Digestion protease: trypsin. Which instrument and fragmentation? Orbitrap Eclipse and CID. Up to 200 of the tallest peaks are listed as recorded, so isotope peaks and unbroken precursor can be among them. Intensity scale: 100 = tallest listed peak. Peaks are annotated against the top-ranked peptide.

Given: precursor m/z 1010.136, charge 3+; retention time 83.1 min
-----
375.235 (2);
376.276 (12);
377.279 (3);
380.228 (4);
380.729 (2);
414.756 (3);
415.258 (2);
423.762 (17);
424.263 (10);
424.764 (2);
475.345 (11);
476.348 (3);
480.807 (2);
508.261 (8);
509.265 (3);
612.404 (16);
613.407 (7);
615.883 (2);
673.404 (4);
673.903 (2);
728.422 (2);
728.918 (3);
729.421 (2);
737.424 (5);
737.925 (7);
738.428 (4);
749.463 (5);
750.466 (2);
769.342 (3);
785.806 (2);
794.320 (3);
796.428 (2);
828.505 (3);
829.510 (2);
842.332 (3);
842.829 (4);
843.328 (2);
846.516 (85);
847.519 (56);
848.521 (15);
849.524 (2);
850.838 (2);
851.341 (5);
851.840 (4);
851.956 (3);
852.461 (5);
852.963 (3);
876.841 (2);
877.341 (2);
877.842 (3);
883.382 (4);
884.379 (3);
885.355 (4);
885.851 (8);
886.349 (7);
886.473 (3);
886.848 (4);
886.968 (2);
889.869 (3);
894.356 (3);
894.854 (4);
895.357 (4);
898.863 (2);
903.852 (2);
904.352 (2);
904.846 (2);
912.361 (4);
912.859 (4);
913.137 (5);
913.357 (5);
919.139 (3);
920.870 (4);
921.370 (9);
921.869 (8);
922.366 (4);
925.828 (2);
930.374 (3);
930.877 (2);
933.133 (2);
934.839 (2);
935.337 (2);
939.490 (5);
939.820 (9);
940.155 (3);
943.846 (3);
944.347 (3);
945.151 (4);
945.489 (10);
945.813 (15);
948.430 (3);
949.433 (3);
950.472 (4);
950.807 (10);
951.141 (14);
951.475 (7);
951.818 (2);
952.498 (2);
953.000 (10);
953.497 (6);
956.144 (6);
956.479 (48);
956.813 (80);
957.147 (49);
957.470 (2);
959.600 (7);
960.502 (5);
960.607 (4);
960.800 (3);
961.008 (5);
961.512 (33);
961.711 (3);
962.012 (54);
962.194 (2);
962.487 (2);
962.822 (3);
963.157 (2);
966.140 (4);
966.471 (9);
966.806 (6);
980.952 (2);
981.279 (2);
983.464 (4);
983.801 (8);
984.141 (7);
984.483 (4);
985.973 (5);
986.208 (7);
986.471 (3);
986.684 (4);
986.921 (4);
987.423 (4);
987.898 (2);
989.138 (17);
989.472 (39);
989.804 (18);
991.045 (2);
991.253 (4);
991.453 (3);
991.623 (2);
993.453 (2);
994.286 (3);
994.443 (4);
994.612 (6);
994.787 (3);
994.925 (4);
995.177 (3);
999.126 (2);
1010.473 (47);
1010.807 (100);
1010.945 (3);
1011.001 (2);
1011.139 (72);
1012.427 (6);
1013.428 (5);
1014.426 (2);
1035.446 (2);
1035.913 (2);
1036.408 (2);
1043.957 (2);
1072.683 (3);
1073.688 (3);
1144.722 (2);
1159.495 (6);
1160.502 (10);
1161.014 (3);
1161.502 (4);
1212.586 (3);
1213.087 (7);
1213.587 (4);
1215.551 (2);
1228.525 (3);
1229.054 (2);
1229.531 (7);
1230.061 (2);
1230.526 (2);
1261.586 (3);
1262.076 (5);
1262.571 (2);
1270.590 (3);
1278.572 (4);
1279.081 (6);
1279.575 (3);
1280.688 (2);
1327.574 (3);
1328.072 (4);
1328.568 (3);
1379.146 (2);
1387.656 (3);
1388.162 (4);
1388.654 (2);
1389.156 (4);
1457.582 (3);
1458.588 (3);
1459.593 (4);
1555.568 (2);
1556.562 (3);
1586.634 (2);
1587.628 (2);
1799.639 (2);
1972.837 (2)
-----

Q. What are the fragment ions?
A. y1 +K[+229.1629] (376.276) | y2 +V (475.345) | y3 +H (612.404) | y4 +H (749.463) | y4(2+) (375.235) | y5 +P (846.516) | y5(2+) (423.762) | y6 +I (959.600) | y7 +L (1072.683) | y9(2+) +SA (615.883) | y11(2+) +EN (737.424) | y13(2+) +ND (851.956) | b2 +[+229.1629]-YD (508.261) | b4 +M[+15.9949]N (769.342) | b5 +N (883.382) | b6 +E (1012.427) | b7 +F (1159.495) | b10 +S[+79.9663]ND (1555.568) | y11-H2O(2+) (728.422) | y14-H3PO4(2+) (886.473) | b6-CH4SO (948.430) | b8-H3PO4 (1228.525) | b10-H3PO4 (1457.582) | b11-H3PO4 (1586.634) | y1 isotope (377.279) | y5(2+) isotope (424.263) | y5(2+) 2nd isotope (424.764) | y2 isotope (476.348) | b2 isotope (509.265) | y3 isotope (613.407) | y11-H2O(2+) isotope (728.918) | y11-H2O(2+) 2nd isotope (729.421) | y11(2+) isotope (737.925) | y11(2+) 2nd isotope (738.428) | y4 isotope (750.466) | y5 isotope (847.519) | y5 2nd isotope (848.521) | y5 3rd isotope (849.524) | y13(2+) isotope (852.461) | y13(2+) 2nd isotope (852.963) | b5 isotope (884.379) | y14-H3PO4(2+) isotope (886.968) | b6-CH4SO isotope (949.433) | y6 isotope (960.607) | b6 isotope (1013.428) | b6 2nd isotope (1014.426) | y7 isotope (1073.688) | b10-H3PO4 isotope (1458.588) | b10-H3PO4 2nd isotope (1459.593) | b10 isotope (1556.562) | b11-H3PO4 isotope (1587.628)

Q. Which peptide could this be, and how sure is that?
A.
- [+229.1629]-YDM[+15.9949]NNEFS[+79.9663]NDENSALIPHHVK[+229.1629] (99%)

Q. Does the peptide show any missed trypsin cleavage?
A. No missed sites.

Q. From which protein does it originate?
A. Cation transporting P-ATPase (PF3D7_0504000, Q8I461), residues 1886 to 1906.

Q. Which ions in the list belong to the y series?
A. y1, y2, y3, y4, y5, y6, y7, y9, y11 and y13.

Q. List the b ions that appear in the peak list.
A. b2, b4, b5, b6, b7 and b10.